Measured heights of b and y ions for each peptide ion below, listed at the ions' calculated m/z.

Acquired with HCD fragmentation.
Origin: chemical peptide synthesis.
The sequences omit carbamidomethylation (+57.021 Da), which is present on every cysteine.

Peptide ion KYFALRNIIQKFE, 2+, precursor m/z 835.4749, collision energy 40
-----
(148.060, 81) <y1>
(292.166, 40) <b2>
(295.129, 79) <y2>
(423.224, 95) <y3>
(439.234, 26) <b3>
(447.253, 36) <b7^2>
(503.795, 44) <b8^2>
(510.271, 17) <b4>
(560.337, 17) <b9^2>
(623.355, 20) <b5>
(624.367, 13) <b10^2>
(761.948, 27) <b12^2>
(779.456, 49) <b6>
(893.499, 86) <b7>
(1006.583, 77) <b8>
(1047.595, 11) <y8>
(1119.667, 100) <b9>
(1160.679, 15) <y9>
(1231.716, 29) <y10>
(1247.726, 100) <b10>
(1375.821, 15) <b11>
(1378.784, 23) <y11>
-----

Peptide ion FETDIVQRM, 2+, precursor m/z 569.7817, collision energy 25
-----
(150.058, 2) <y1>
(277.118, 52) <b2>
(306.159, 7) <y2>
(323.689, 1) <y5^2>
(378.166, 8) <b3>
(431.726, 5) <y7^2>
(434.218, 17) <y3>
(493.193, 11) <b4>
(495.256, 5) <b8^2>
(496.247, 2) <y8^2>
(533.286, 39) <y4>
(606.277, 7) <b5>
(646.370, 18) <y5>
(705.345, 3) <b6>
(761.397, 23) <y6>
(833.404, 1) <b7>
(862.445, 100) <y7>
(989.505, 2) <b8>
(991.488, 9) <y8>
-----

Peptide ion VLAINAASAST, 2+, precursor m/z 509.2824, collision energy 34
-----
(120.066, 89) <y1>
(207.098, 61) <y2>
(213.160, 100) <b2>
(278.135, 1) <y3>
(284.197, 57) <b3>
(365.167, 2) <y4>
(397.281, 8) <b4>
(436.204, 2) <y5>
(511.324, 5) <b5>
(653.398, 5) <b7>
(740.430, 4) <b8>
(918.489, 1) <y10>
-----

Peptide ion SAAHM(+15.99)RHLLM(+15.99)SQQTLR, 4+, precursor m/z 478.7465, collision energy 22
-----
(159.076, 6) <b2>
(175.119, 8) <y1>
(259.158, 3) <y4^2>
(288.203, 16) <y2>
(345.184, 2) <b9^3>
(389.251, 64) <y3>
(394.195, 31) <b10^3>
(404.188, 2) <b7^2>
(423.206, 29) <b11^3>
(460.730, 6) <b8^2>
(465.892, 39) <b12^3>
(508.578, 10) <b13^3>
(517.309, 100) <y4>
(585.303, 2) <y14^3>
(590.789, 31) <b10^2>
(634.305, 33) <b11^2>
(698.335, 38) <b12^2>
(732.400, 2) <y6>
(762.364, 3) <b13^2>
-----

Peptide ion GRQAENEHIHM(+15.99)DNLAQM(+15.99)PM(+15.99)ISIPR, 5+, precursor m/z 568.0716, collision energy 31
-----
(175.119, 14) <y1>
(272.172, 25) <y2>
(342.188, 3) <b3>
(385.256, 15) <y3>
(391.523, 4) <b10^3>
(393.180, 3) <b7^2>
(413.226, 6) <b4>
(415.234, 50) <y7^2>
(440.535, 7) <b11^3>
(461.710, 17) <b8^2>
(472.288, 100) <y4>
(478.877, 22) <b12^3>
(488.751, 3) <y8^2>
(516.892, 85) <b13^3>
(518.252, 13) <b9^2>
(542.268, 10) <b5>
(554.586, 69) <b14^3>
(578.266, 52) <b15^3>
(585.372, 94) <y5>
(586.781, 22) <b10^2>
(588.299, 6) <y10^2>
(620.952, 43) <b16^3>
(656.311, 7) <b6>
(660.299, 5) <b11^2>
(669.964, 20) <b17^3>
(717.813, 7) <b12^2>
(732.407, 13) <y6>
(774.834, 43) <b13^2>
(785.354, 12) <b7>
(829.460, 31) <y7>
(831.376, 18) <b14^2>
(866.895, 37) <b15^2>
(922.413, 8) <b8>
(930.924, 12) <b16^2>
(1004.442, 5) <b17^2>
(1035.497, 10) <b9>
-----

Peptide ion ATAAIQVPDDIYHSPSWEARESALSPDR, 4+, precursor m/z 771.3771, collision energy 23
-----
(173.092, 8) <b2>
(175.119, 4) <y1>
(244.129, 12) <b3>
(315.166, 44) <b4>
(428.250, 16) <b5>
(474.231, 1) <y4>
(551.286, 4) <y10^2>
(556.309, 5) <b6>
(608.959, 1) <y16^3>
(655.377, 6) <b7>
(663.313, 1) <y17^3>
(698.349, 1) <b13^2>
(701.008, 1) <y18^3>
(708.847, 1) <y12^2>
(739.350, 4) <y19^3>
(741.865, 1) <b14^2>
(752.363, 1) <y13^2>
(777.693, 1) <y20^3>
(800.889, 8) <y14^2>
(810.044, 100) <y21^3>
(843.066, 45) <y22^3>
(844.405, 13) <y15^2>
(867.457, 3) <b9>
(874.427, 2) <y8>
(885.753, 34) <y23^3>
(912.935, 6) <y16^2>
(923.447, 24) <y24^3>
(947.126, 11) <y25^3>
(970.805, 7) <y26^3>
(994.466, 5) <y17^2>
(1030.528, 1) <y9>
(1051.009, 2) <y18^2>
(1108.522, 2) <y19^2>
(1166.035, 1) <y20^2>
(1214.562, 21) <y21^2>
(1264.096, 2) <y22^2>
(1328.125, 1) <y23^2>
-----

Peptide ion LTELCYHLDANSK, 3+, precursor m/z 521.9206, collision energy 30
-----
(147.113, 25) <y1>
(215.139, 43) <b2>
(234.145, 20) <y2>
(344.182, 12) <b3>
(348.188, 8) <y3>
(392.701, 15) <y7^2>
(419.225, 26) <y4>
(474.233, 14) <y8^2>
(534.252, 20) <y5>
(554.248, 49) <y9^2>
(610.790, 68) <y10^2>
(647.336, 33) <y6>
(675.311, 82) <y11^2>
(725.835, 100) <y12^2>
(784.395, 49) <y7>
(947.458, 36) <y8>
(1107.489, 25) <y9>
(1220.573, 9) <y10>
-----

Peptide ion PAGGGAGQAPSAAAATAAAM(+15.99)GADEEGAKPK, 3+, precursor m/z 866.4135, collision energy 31
-----
(147.113, 12) <y1>
(169.097, 22) <b2>
(226.119, 49) <b3>
(244.166, 72) <y2>
(283.140, 18) <b4>
(340.162, 14) <b5>
(372.261, 28) <y3>
(411.199, 26) <b6>
(443.298, 6) <y4>
(468.220, 6) <b7>
(500.319, 30) <y5>
(574.766, 15) <y11^2>
(596.279, 50) <b8>
(610.285, 64) <y12^2>
(629.362, 14) <y6>
(645.803, 76) <y13^2>
(667.316, 98) <b9>
(681.322, 20) <y14^2>
(731.846, 13) <y15^2>
(758.404, 30) <y7>
(767.364, 8) <y16^2>
(851.401, 11) <b11>
(873.431, 28) <y8>
(922.438, 38) <b12>
(944.468, 24) <y9>
(965.962, 32) <y21^2>
(993.475, 42) <b13>
(1001.481, 100) <y22^2>
(1001.490, 100) <y10>
(1064.512, 30) <b14>
(1065.510, 21) <y23^2>
(1135.549, 26) <b15>
(1148.525, 44) <y11>
(1186.561, 7) <y27^2>
(1215.072, 6) <y28^2>
(1219.562, 51) <y12>
(1236.597, 9) <b16>
(1290.599, 52) <y13>
(1307.634, 9) <b17>
(1361.637, 25) <y14>
(1462.684, 16) <y15>
(1533.721, 8) <y16>
-----

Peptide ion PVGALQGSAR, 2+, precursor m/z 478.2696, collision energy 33
-----
(175.119, 10) <y1>
(197.128, 19) <b2>
(254.150, 11) <b3>
(325.187, 11) <b4>
(333.188, 2) <y3>
(390.210, 11) <y4>
(429.743, 1) <y9^2>
(438.271, 2) <b5>
(518.268, 15) <y5>
(631.352, 16) <y6>
(702.389, 7) <y7>
(759.411, 100) <y8>
(858.479, 29) <y9>
-----

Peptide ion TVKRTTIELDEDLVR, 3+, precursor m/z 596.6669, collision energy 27
-----
(175.119, 18) <y1>
(201.123, 32) <b2>
(243.163, 1) <b4^2>
(274.187, 9) <y2>
(293.687, 1) <b5^2>
(316.174, 1) <y5^2>
(344.211, 5) <b6^2>
(373.688, 4) <y6^2>
(387.271, 33) <y3>
(400.753, 20) <b7^2>
(430.230, 9) <y7^2>
(465.274, 48) <b8^2>
(485.319, 2) <b4>
(494.751, 1) <y8^2>
(502.298, 34) <y4>
(521.816, 32) <b9^2>
(551.293, 2) <y9^2>
(579.330, 43) <b10^2>
(586.367, 2) <b5>
(631.341, 51) <y5>
(643.851, 9) <b11^2>
(687.415, 7) <b6>
(701.365, 18) <b12^2>
(730.391, 10) <y12^2>
(746.368, 90) <y6>
(757.907, 3) <b13^2>
(794.439, 100) <y13^2>
(800.499, 12) <b7>
(807.441, 2) <b14^2>
(843.973, 6) <y14^2>
(859.452, 47) <y7>
(929.541, 22) <b8>
(988.495, 28) <y8>
(1042.625, 4) <b9>
(1101.579, 3) <y9>
(1157.652, 1) <b10>
(1202.626, 1) <y10>
-----

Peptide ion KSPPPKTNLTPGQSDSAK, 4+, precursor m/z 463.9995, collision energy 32
-----
(147.113, 22) <y1>
(157.097, 6) <b3^2>
(216.134, 33) <b2>
(218.150, 11) <y2>
(254.124, 3) <y5^2>
(305.182, 29) <y3>
(313.187, 16) <b3>
(355.541, 4) <b10^3>
(395.190, 70) <y8^2>
(410.240, 7) <b4>
(420.209, 15) <y4>
(425.743, 37) <b8^2>
(482.285, 19) <b9^2>
(507.241, 65) <y5>
(532.809, 8) <b10^2>
(609.846, 5) <b12^2>
(692.321, 44) <y7>
(722.376, 5) <y14^2>
(789.374, 100) <y8>
(850.478, 9) <b8>
(1064.610, 2) <b10>
-----